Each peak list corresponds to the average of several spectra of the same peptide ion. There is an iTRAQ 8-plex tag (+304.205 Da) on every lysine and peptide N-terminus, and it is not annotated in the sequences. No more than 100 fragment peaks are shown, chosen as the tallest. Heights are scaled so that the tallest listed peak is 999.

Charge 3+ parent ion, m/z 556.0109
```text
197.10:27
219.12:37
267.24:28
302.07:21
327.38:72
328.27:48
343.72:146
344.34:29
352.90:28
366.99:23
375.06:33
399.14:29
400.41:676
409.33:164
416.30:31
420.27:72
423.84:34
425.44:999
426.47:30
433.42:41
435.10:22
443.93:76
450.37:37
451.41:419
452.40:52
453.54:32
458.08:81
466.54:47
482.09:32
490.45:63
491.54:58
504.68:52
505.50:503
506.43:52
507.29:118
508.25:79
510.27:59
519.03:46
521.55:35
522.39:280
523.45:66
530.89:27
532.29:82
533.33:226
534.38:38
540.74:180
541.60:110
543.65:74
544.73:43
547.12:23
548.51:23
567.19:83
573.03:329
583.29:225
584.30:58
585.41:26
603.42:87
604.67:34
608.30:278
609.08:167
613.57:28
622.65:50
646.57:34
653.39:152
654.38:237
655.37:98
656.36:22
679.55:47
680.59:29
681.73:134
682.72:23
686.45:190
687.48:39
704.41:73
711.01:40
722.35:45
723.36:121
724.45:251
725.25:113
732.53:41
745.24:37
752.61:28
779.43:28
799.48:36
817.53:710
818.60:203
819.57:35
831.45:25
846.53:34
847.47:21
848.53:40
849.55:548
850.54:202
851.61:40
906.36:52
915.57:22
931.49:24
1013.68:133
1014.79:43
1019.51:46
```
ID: QAVTIPVMAK
Chance of being right: 99%
Calculated mass: 1665.0109 Da
Bonds covered: 7 of 9
Protein's organism: Arabidopsis thaliana
Peak assignments: {"451.41": "y1", "522.39": "y2", "653.39": "y3", "849.55": "y5", "425.44": "y5^2", "532.29": "y7^2", "603.42": "b3", "704.41": "b4", "817.53": "b5", "409.33": "b5^2", "458.08": "b6^2", "1013.68": "b7", "507.29": "b7^2", "573.03": "b8^2", "686.45": "b4-H2O", "400.41": "b5-H2O^2", "452.40": "y1 13C", "523.45": "y2 13C", "818.60": "b5 13C", "850.54": "y5 13C", "1014.79": "b7 13C"}

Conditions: Species of origin: Arabidopsis thaliana. Fragmentation = CID. Fragment m/z values are accurate only to about 0.5.